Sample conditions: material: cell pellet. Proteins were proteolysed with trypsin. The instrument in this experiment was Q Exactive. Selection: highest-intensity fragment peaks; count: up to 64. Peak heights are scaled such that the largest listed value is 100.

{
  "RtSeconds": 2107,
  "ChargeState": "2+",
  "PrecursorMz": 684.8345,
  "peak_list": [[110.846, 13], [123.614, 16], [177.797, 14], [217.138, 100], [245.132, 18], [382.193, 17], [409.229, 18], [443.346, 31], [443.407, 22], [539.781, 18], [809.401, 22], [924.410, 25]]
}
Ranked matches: {"MLVTDTQGNAYR": 0.90}
Modifications: none
Calculated mass: 1367.6503 Da
Mass error: +3.0 ppm
Cleavages seen: 3 of 11
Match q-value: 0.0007
Source protein: Methyl-accepting chemotaxis protein (HMPREF9195_00141, A0AA87NTB4)
Position in protein: 107-118
Precursor neutral mass: 1367.654 Da
Identified fragments:
217.138,a2
245.132,b2
809.401,y7
924.410,y8